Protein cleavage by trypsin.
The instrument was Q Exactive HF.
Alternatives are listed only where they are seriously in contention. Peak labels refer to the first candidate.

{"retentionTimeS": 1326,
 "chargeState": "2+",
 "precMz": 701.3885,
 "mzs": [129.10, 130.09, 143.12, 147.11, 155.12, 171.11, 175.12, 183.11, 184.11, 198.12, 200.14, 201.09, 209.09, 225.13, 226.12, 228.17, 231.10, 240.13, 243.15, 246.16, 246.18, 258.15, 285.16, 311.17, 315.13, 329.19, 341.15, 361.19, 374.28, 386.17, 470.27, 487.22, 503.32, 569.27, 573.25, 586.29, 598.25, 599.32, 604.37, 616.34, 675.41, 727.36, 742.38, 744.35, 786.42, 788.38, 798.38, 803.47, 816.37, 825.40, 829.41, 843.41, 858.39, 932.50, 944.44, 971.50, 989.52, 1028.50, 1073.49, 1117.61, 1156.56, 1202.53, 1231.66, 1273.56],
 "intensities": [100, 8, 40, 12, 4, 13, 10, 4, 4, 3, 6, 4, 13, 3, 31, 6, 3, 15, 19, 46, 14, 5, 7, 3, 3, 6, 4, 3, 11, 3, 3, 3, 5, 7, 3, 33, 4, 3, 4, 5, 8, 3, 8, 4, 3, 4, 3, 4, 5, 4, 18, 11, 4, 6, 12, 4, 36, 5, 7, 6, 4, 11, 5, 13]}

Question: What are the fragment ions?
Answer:
y1-18	129.10
a2	143.12
y9	989.52
y2	246.18
b2	171.11
y1	147.11
y3	374.28
y1-17	130.09
y6	675.41
b3	285.16
y2-18	228.17
y8	932.50
y10	1117.61
y11^2+	616.34
b10	1028.50
y11	1231.66
y4	503.32
y9-18	971.50
y7	803.47
y5	604.37
int(GEQ)	315.13
b5	470.27
int(GEQA)	386.17
b6	599.32
y7-17	786.42

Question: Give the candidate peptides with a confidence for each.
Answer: GINKGEQATEKVK, near certain
Probable co-eluting peptide: KAEEDSGVPQDAR (2+), giving y1 175.12, b2 200.14, y2 246.16, y3 361.19, b5 573.25, y5 586.29, y7 742.38, b8 816.37, y8 829.41, y9 944.44, y10 1073.49, y11 1202.53, y12 1273.56